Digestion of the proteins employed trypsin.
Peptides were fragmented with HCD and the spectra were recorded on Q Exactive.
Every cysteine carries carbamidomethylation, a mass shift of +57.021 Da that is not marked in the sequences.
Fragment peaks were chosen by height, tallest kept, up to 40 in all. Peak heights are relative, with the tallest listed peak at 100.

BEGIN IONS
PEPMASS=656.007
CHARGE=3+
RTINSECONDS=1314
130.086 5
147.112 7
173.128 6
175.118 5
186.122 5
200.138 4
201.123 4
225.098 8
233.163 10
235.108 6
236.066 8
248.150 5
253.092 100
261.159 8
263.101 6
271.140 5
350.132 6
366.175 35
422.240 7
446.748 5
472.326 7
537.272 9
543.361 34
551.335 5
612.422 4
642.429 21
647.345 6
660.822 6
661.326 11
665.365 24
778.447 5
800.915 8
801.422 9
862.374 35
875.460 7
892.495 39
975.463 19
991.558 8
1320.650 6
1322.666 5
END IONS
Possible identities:
* DHIFSFDLVNIKDFQK: very strong, 99%
Elemental formula: C92H136N22O26
Cleavages seen: 10 of 15
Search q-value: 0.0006
Observed mass: 1964.999 Da
Assigned peaks: 147.11 [y1 +K], 422.24 [y3 +FQ], 537.27 [y4 +D], 665.37 [y5 +K], 778.45 [y6 +I], 892.50 [y7 +N], 446.75 [y7^2], 991.56 [y8 +V], 800.92 [y13^2], 253.09 [b2 +DH], 366.18 [b3 +I], 862.37 [b7], 975.46 [b8 +L], 130.09 [y1-NH3], 647.35 [y5-H2O], 875.46 [y7-NH3], 225.10 [a2], 233.16 [internal-IF-CO], 235.11 [internal-FS], 261.16 [internal-IF], 263.10 [internal-FD], 801.42 [y13^2 isotope]